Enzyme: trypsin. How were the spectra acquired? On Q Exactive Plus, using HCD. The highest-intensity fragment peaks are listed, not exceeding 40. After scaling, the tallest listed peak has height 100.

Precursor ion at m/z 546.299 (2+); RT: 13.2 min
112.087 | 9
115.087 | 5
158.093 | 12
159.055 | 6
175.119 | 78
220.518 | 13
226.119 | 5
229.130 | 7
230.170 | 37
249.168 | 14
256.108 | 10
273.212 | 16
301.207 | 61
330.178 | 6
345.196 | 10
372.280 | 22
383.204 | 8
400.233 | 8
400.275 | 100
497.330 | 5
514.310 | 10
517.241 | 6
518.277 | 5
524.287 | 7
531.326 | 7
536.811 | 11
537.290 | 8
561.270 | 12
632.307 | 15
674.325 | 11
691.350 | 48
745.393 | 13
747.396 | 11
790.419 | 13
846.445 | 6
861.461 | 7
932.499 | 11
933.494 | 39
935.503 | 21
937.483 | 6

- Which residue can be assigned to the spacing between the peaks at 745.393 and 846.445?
  It works out to 101.052, which fits threonine (T) (residue mass 101.048).

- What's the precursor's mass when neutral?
  1090.583 Da, i.e. (m/z − 1.00728) × 2.

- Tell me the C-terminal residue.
  R, arginine.

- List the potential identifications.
  [TMT6plex]-DSEALTAR
Certainty: 99%

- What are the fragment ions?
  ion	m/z
y1 +R	175.119
y5	531.326
y7 +SE	747.396
b1 +[TMT6plex]-D	345.196
b3 +SE	561.270
b4 +A	632.307
b5 +L	745.393
b6 +T	846.445
y1-17	158.093
y2-17	229.130
y3-17	330.178
precursor-18^2	537.290
imm. R-17	112.087
tag ion	230.170

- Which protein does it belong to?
  Amino acid ABC transporter substrate-binding protein (E8L03_01745, A0ABX6NAW2), residues 227 to 234; number of other genes with the same peptide: 1.